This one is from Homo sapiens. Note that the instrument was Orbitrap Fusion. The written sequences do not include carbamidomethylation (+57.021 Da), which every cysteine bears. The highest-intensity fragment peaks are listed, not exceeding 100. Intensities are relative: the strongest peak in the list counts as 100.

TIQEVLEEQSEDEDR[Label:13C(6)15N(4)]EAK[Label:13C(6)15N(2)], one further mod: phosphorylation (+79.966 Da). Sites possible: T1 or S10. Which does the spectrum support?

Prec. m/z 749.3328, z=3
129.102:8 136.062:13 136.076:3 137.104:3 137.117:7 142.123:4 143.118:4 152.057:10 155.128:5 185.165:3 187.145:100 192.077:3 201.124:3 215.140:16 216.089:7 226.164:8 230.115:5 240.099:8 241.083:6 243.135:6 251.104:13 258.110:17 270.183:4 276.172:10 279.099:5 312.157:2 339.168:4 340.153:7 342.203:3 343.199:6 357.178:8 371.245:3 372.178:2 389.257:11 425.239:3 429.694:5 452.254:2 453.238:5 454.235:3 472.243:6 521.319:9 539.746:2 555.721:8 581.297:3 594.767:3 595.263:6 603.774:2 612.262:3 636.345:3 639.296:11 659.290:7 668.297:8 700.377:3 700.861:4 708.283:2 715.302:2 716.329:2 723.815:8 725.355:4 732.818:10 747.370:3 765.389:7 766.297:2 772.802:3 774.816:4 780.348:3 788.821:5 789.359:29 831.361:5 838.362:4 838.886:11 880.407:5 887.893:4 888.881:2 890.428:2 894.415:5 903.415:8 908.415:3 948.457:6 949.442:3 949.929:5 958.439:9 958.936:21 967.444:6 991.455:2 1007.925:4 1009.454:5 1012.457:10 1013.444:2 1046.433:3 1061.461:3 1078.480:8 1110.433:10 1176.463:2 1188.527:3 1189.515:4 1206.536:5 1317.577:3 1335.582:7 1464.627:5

S10 carries the modification: TIQEVLEEQS[Phospho]EDEDR[Label:13C(6)15N(4)]EAK[Label:13C(6)15N(2)]. Judged by b(2) at 215.140, b(3) at 343.199 and b(4) at 472.243, the fit is to S10 and not to T1.

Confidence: firm
Fragment annotation: {"y(1)-H2O": 137.117, "y(1)": 155.128, "a(2)": 187.145, "b(2)": 215.140, "y(2)": 226.164, "internal QE-CO": 230.115, "internal QE-H2O": 240.099, "internal LE": 243.135, "internal QE": 258.110, "internal QEV-H2O": 339.168, "internal EVL": 342.203, "b(3)": 343.199, "internal QEV": 357.178, "internal LEE": 372.178, "b(4)-H2O": 454.235, "b(4)": 472.243, "y(4)": 521.319, "y(9)-H3PO4^2": 539.746, "y(10)-H3PO4^2": 603.774, "y(5)": 636.345, "y(11)-H3PO4^2": 668.297, "y(11)-H2O^2": 708.283, "y(12)-H3PO4^2": 732.818, "y(6)-H2O": 747.370, "y(6)": 765.389, "y(12)-H2O^2": 772.802, "y(13)-H3PO4^2": 789.359, "y(13)^2": 838.362, "y(14)-H3PO4^2": 838.886, "y(7)": 880.407, "y(14)^2": 887.893, "y(15)-H3PO4^2": 903.415, "y(16)-H3PO4^2": 967.444, "y(8)-H2O": 991.455, "y(16)-NH3^2": 1007.925, "y(8)": 1009.454, "b(17)^2": 1046.433, "y(9)-H3PO4": 1078.480, "y(9)": 1176.463, "y(10)-H3PO4": 1206.536, "y(11)-H3PO4": 1335.582}